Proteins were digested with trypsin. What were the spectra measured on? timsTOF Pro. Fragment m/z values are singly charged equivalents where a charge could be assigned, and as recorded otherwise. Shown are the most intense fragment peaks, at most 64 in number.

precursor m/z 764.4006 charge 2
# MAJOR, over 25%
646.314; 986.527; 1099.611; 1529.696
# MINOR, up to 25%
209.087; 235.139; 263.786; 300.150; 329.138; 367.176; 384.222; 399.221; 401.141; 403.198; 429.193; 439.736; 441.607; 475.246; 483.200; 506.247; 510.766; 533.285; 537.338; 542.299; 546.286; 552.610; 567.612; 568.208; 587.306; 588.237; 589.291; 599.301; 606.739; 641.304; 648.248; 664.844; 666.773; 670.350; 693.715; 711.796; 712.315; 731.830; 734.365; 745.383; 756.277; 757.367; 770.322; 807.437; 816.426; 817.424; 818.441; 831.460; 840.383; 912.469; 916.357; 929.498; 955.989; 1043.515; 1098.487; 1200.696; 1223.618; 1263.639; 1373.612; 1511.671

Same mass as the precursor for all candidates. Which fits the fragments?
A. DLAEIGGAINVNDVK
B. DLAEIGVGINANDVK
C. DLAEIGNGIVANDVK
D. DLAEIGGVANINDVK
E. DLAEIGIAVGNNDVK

The peptide is DLAEIGIAVGNNDVK (E). Ion matches (b and y): 7 for A, 8 for B, 8 for C, 7 for D and 11 for E.

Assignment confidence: high
Ion assignments: 300.150 -> b3, 401.141 -> int(GNND), 429.193 -> b4, 475.246 -> y4, 589.291 -> y5, 599.301 -> b6, 646.314 -> y6, 745.383 -> y7, 816.426 -> y8, 912.469 -> y9-NH3, 929.498 -> y9, 986.527 -> y10, 1099.611 -> y11